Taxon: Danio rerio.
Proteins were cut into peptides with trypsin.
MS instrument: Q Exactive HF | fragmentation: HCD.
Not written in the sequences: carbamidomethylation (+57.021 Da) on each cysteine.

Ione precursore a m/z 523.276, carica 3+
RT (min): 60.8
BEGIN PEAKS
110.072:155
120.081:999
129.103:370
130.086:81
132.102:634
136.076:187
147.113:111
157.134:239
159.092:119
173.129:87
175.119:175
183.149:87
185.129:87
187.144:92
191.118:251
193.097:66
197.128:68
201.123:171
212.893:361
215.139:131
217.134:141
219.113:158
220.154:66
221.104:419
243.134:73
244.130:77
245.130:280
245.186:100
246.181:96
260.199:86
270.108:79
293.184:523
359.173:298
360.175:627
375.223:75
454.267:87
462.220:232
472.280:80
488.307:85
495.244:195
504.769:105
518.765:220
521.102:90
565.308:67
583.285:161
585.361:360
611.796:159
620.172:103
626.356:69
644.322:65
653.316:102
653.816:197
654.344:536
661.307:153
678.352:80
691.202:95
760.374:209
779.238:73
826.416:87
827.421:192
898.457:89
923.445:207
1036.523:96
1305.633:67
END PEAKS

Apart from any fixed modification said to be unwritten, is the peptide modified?
None.

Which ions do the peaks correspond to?
132.10 is y(1)+; 245.19 is y(2)+; 185.13 is b(2)+; 661.31 is b(6)+; 760.37 is b(7)+; 923.45 is b(8)+; 462.22 is b(8)++; 1036.52 is b(9)+; 518.77 is b(9)++; 583.29 is b(10)++; 611.80 is b(11)++; 1305.63 is b(12)-H2O+; 653.32 is b(12)-H2O++; 157.13 is a(2)+; 110.07 is imm. H; 136.08 is imm. Y

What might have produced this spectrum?
ALSDHHVYLEGTLL
Confidence: 99%
Other possibilities: n/a

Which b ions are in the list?
b2, b6, b7, b8, b9, b10 and b11.

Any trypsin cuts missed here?
No site was missed.